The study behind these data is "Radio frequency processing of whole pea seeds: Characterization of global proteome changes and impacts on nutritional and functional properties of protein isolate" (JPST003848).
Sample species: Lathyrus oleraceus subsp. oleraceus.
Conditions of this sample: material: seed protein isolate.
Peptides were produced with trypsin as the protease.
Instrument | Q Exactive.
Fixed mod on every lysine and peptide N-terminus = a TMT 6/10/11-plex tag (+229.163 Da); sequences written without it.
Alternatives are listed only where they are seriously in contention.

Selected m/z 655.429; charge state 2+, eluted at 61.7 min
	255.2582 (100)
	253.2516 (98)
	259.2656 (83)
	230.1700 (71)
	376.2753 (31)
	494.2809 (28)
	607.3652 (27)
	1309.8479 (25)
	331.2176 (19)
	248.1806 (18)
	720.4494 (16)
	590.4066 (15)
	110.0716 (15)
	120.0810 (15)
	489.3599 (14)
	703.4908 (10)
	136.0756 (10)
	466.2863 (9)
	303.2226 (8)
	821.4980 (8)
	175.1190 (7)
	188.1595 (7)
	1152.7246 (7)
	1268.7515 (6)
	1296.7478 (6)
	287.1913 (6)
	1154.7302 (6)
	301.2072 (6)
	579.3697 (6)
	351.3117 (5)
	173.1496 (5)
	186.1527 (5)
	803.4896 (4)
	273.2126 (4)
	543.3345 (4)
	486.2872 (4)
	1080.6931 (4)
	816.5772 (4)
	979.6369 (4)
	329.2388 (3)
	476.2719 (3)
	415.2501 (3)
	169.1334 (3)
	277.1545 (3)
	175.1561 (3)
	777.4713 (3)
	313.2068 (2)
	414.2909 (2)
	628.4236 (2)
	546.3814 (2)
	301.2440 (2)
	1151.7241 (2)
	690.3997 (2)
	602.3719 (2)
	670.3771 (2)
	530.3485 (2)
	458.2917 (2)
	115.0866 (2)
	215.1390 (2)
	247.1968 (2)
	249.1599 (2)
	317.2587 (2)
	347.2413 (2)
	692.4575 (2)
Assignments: y1 +K = 376.2753 | y2 +L = 489.3599 | y3 +T = 590.4066 | y4 +L = 703.4908 | y5 +L = 816.5772 | y6 +Y = 979.6369 | b1 +T = 331.2176 | b2 +Y = 494.2809 | b3 +L = 607.3652 | b4 +L = 720.4494 | b5 +T = 821.4980 | b2-H2O = 476.2719 | b5-H2O = 803.4896 | a1 = 303.2226 | a2 = 466.2863 | a3 = 579.3697 | a4 = 692.4575 | precursor = 1309.8479 | Imm-Y = 136.0756 | intact tag = 230.1700
First choice: TYLLTLK (prob. 0.99)
Theoretical neutral mass: 1308.8423 Da; Backbone bonds with an ion: 6 of 6; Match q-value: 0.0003; Protein: ATP synthase 24 kDa subunit, mitochondrial (KIW84_071369, A0A9D4VI41); Protein positions: 206-212; Species: Pisum sativum; Observed mass: 1308.843 Da; Stretches of unproven order: none